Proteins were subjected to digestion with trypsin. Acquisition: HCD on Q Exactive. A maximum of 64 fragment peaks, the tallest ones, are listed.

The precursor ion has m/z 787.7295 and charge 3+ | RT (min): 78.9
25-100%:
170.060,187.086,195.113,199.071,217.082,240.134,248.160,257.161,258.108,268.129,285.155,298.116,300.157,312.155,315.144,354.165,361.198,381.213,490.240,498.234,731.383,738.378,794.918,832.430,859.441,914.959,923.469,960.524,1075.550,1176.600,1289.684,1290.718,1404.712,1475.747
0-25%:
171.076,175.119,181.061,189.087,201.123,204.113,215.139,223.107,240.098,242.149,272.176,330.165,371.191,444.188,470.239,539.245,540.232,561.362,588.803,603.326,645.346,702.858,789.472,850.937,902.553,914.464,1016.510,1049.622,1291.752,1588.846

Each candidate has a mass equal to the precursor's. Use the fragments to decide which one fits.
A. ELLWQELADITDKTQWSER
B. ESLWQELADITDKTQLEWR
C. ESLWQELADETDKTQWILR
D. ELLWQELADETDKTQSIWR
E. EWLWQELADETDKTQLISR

B
The counts of b and y ions that match are 1 for A, 22 for B, 14 for C, 2 for D and 1 for E.

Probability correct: 0.99
Peak assignments: [(175.119, "y1"), (361.198, "y2"), (490.240, "y3"), (603.326, "y4"), (731.383, "y5"), (832.430, "y6"), (960.524, "y7"), (1075.550, "y8"), (1176.600, "y9"), (588.803, "y9(2+)"), (1289.684, "y10"), (645.346, "y10(2+)"), (1404.712, "y11"), (702.858, "y11(2+)"), (1475.747, "y12"), (738.378, "y12(2+)"), (794.918, "y13(2+)"), (859.441, "y14(2+)"), (923.469, "y15(2+)"), (1016.510, "y16(2+)"), (217.082, "b2"), (330.165, "b3"), (914.464, "y15-H2O(2+)"), (914.959, "y15-NH3(2+)"), (199.071, "b2-H2O"), (312.155, "b3-H2O"), (498.234, "b4-H2O"), (189.087, "a2"), (201.123, "internal-SL"), (215.139, "internal-IT"), (240.098, "internal-QE-H2O"), (242.149, "internal-QL"), (258.108, "internal-QE"), (300.157, "internal-LAD"), (315.144, "internal-WQ"), (371.191, "internal-QEL"), (444.188, "internal-WQE")]